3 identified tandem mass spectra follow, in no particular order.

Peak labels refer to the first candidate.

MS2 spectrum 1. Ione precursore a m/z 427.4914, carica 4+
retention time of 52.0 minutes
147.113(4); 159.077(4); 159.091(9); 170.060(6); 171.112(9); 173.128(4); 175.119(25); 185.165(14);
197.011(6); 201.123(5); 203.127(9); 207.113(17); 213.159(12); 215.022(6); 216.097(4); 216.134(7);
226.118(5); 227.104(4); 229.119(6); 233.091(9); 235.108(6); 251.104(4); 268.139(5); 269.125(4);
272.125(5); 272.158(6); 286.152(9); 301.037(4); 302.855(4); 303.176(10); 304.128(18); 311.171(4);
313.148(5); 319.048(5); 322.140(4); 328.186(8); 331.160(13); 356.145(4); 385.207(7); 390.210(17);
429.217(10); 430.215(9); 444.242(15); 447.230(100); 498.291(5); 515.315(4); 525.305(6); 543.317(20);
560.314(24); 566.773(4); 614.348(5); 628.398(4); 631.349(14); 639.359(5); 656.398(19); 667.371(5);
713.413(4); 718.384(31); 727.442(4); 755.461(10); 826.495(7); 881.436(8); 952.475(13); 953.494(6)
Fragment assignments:
ion	m/z
y1	175.119
y2	303.176
y3	390.210
y4	447.230
y5	560.314
y6	631.349
y7	718.384
y8	881.436
y9	952.475
b2	216.134
b3	331.160
b4	444.242
b5	543.317
b5++	272.158
b6	656.398
b7	755.461
b8	826.495
y2-NH3	286.152
y4-H2O	429.217
b3-H2O	313.148
b5-H2O	525.305
b6-NH3	639.359
a5	515.315
a6	628.398
SA internal	159.077
VA internal	171.112
IV-CO internal	185.165
DI-CO internal	201.123
AY-CO internal	207.113
IV internal	213.159
SQ internal	216.097
DI internal	229.119
YS-H2O internal	233.091
AY internal	235.108
YS internal	251.104
AYS-H2O internal	304.128
AYS internal	322.140
DIV internal	328.186
Assignment: SKDIVLVAYSALGSQR
Confidence: 99%
Elemental formula: C75H127N21O24
Cleavages seen: 14 of 15
Neutral mass: 1705.936 Da

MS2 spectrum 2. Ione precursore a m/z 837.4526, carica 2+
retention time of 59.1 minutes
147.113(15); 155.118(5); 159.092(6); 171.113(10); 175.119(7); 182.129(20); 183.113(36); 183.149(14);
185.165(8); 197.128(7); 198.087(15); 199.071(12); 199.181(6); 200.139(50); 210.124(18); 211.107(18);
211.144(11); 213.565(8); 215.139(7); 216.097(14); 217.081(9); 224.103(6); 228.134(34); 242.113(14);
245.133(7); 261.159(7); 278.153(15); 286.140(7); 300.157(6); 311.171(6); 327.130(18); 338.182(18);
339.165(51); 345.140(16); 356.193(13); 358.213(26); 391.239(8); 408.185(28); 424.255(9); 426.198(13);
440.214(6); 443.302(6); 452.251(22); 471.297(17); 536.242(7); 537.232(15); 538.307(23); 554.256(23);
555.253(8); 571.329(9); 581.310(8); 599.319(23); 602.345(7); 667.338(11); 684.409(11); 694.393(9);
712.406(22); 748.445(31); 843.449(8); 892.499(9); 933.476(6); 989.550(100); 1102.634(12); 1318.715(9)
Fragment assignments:
ion	m/z
y1	147.113
y2	278.153
y3	391.239
y4	538.307
y6	748.445
y8	892.499
y9	989.550
y10	1102.634
y12	1318.715
b2	228.134
b3	356.193
b2-H2O	210.124
b2-NH3	211.107
b3-H2O	338.182
b3-NH3	339.165
b4-NH3	426.198
b5-H2O	554.256
b6-H2O	667.338
a2	200.139
IP-CO internal	183.149
QS-H2O internal	198.087
SE-H2O internal	199.071
IP internal	211.144
QS internal	216.097
SE internal	217.081
PGS-H2O internal	224.103
PGS internal	242.113
LM internal	245.133
IF internal	261.159
QSE-H2O internal	327.130
QSE internal	345.140
PIF internal	358.213
PGSPI internal	452.251
PIFL internal	471.297
PGSPIF internal	599.319
Assignment: QVQSEIPGSPIFLMK
Confidence: 99%
Elemental formula: C76H124N18O22S
Cleavages seen: 10 of 14
Neutral mass: 1672.891 Da

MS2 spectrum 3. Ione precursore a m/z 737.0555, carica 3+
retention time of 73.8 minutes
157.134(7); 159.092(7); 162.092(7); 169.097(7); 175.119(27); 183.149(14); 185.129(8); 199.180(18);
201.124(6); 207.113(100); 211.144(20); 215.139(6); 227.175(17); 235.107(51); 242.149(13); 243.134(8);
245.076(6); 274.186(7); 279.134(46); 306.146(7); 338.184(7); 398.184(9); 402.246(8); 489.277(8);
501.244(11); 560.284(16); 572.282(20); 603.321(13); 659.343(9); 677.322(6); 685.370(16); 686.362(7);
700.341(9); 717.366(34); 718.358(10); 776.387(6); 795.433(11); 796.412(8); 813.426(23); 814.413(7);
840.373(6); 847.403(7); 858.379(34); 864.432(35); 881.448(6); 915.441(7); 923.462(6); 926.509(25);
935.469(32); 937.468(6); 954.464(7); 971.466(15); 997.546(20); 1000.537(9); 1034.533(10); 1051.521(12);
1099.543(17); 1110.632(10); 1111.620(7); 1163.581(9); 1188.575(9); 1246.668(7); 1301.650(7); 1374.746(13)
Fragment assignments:
ion	m/z
y1	175.119
y2	338.184
y3	501.244
y4	572.282
y5	685.370
y6	813.426
y7	926.509
y8	997.546
y9	1110.632
b3	398.184
b7	858.379
b8	971.466
b7-H2O	840.373
Assignment: M[Oxidation]LHPDTFIQLALQLAYYR
Confidence: 99%
Elemental formula: C103H157N25O27S
Cleavages seen: 12 of 17
Neutral mass: 2208.145 Da

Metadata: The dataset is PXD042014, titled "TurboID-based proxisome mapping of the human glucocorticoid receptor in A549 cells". Species sampled: Homo sapiens. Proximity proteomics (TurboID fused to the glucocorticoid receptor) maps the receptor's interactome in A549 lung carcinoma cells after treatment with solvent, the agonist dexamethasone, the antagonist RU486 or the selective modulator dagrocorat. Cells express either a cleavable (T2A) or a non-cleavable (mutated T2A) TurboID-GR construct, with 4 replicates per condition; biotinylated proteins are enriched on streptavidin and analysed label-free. Sample conditions: strain: A549; material: cells; extract: streptavidin pull-down of biotinylated proteins. The proteins had been digested by trypsin. Acquisition: HCD on Q Exactive HF.